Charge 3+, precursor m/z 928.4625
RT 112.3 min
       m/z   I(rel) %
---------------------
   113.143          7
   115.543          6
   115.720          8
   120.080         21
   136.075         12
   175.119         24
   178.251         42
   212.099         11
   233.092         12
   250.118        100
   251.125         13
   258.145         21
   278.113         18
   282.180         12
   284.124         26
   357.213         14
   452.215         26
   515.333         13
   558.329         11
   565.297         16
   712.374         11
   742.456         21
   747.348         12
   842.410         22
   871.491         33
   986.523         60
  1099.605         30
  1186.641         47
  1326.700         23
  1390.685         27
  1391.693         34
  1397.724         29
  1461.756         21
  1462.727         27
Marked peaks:
175.119	y1
515.333	y4
742.456	y6
871.491	y7
986.523	y8
1099.605	y9
1186.641	y10
1390.685	y12
1461.756	y13
278.113	b2
842.410	b8
1326.700	y12-CH4SO
250.118	a2
258.145	internal SVA
282.180	internal PAI
284.124	internal PDA
452.215	internal PDAPA
565.297	internal PDAPAI
120.080	Imm-F
136.075	Imm-Y
1391.693	y12 M+1
Sequences that fit:
1. NYPDAPAIFFSVAGM[+15.9949]SIDENLNLLR	fairly high, 90%
Elemental formula: C125H191N31O39S
Monoisotopic mass: 2782.3636 Da
Mass error: +0.7 ppm
Explained intensity: 75%
Bond coverage: 11 of 24
Neutral mass: 2782.366 Da
Residues the ladder does not order: N1-Y2, P3-I8, F9-V12, G14-M15, N20-L21, N22-L24

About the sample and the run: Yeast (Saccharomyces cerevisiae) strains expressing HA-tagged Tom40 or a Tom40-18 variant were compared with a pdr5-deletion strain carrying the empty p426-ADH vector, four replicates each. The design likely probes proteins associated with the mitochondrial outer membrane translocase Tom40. The protease used was trypsin. Fragmentation: HCD.